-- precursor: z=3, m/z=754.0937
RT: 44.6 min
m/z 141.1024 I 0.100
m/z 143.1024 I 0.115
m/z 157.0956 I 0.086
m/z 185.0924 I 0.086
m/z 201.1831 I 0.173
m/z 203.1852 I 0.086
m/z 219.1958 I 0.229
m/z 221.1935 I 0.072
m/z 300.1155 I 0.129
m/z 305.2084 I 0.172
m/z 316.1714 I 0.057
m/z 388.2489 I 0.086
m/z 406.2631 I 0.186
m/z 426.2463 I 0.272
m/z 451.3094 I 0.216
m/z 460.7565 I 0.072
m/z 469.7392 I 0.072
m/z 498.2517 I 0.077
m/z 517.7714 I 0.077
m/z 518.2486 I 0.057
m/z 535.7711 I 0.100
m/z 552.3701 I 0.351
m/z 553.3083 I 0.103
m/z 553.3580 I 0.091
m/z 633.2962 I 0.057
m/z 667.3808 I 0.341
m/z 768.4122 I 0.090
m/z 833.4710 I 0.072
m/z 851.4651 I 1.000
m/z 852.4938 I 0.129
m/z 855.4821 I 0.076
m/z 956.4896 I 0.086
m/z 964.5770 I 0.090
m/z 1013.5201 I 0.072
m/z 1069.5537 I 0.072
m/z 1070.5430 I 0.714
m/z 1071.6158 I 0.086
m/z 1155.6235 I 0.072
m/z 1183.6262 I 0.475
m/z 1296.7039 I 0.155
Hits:
1) (itraq8)-TFNTSTGGLLLPSDTK(itraq8) | near certain
Molecular formula: C86[13C]14H166N24[15N]2O32; Monoisotopic mass: 2259.2572 Da; Mass error: +0.9 ppm; Explained intensity: 66%; Source protein: X-ray repair cross-complementing protein 6 (XRCC6, P12956); Location: 302-317; Species: Homo sapiens; Neutral mass: 2259.259 Da
Assigned peaks:
  157.0956 internal-PS-CO
  185.0924 internal-PS
  406.2631 b1
  426.2463 y5 2+
  451.3094 y1
  552.3701 y2
  667.3808 b3
  768.4122 b4
  833.4710 y5-H2O
  851.4651 y5
  956.4896 b6
  964.5770 y6
  1013.5201 b7
  1070.5430 b8
  1155.6235 a9
  1183.6262 b9
  1296.7039 b10

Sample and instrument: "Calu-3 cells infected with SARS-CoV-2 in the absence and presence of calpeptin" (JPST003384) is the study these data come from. Species: Homo sapiens. The digesting enzyme was trypsin. Note that the instrument was TripleTOF 5600.